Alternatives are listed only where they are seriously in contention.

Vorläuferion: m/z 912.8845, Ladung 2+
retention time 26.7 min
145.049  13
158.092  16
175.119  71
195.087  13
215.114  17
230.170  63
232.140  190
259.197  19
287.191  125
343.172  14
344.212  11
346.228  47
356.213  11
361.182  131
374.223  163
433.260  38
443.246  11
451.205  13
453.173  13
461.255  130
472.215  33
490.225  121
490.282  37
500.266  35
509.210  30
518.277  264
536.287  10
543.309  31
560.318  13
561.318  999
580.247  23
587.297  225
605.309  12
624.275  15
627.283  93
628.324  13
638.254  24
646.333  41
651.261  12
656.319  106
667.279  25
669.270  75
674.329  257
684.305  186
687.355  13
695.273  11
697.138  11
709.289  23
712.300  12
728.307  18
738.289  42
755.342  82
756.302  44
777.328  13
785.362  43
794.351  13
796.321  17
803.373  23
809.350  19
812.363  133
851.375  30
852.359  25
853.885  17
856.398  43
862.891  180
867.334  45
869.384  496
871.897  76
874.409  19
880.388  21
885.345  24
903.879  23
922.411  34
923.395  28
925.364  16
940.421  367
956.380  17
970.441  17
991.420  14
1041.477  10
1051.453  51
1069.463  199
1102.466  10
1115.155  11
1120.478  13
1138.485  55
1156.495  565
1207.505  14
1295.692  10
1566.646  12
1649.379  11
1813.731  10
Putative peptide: [TMT6plex]-GSSGC[Trioxidation]SEAGGAGHEEGR (90%)
Modified residues: a TMT 6/10/11-plex tag on the N-terminus and trioxidation on C5 | Formula: C65[13C]4H110N23[15N]O32S | Monoisotopic mass: 1823.7543 Da | Error: +0.1 ppm | Intensity explained: 63% | Bonds covered: 16 of 16 | Protein's organism: Homo sapiens | Order not shown by the fragments: none
Labelled peaks:
y1-NH3	158.092
y1	175.119
GH internal	195.087
y2-NH3	215.114
tag ion	230.170
y2	232.140
a1	259.197
b1	287.191
y3-H2O	343.172
a2	346.228
b2-H2O	356.213
y3	361.182
b2	374.223
a3	433.260
b3-H2O	443.246
GHEE internal	453.173
b3	461.255
y4-H2O	472.215
y4	490.225
a4	490.282
b4-H2O	500.266
b4	518.277
y5	627.283
b5-H2O	651.261
y6-NH3	667.279
b5	669.270
y6	684.305
a6	728.307
b6-H2O	738.289
y7	755.342
b6	756.302
y8-H2O	794.351
y8	812.363
y9-H2O	851.375
y9-NH3	852.359
b7-H2O	867.334
y9	869.384
b7	885.345
p-H2O^2	903.879
y10-H2O	922.411
y10-NH3	923.395
y10	940.421
b8	956.380
y11-H2O	1051.453
y11	1069.463
y12-H2O	1138.485
y12	1156.495

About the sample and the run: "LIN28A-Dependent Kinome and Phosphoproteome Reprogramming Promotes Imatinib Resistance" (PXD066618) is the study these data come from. Origin (species): Homo sapiens. Experimental condition: material: cells; medium: IMDM with GlutaMAX and 10% fetal bovine serum; extract: pSer/pThr phosphopeptides (Ti4+-IMAC). Digest: trypsin. The instrument was Q Exactive Plus, and the fragmentation method was HCD.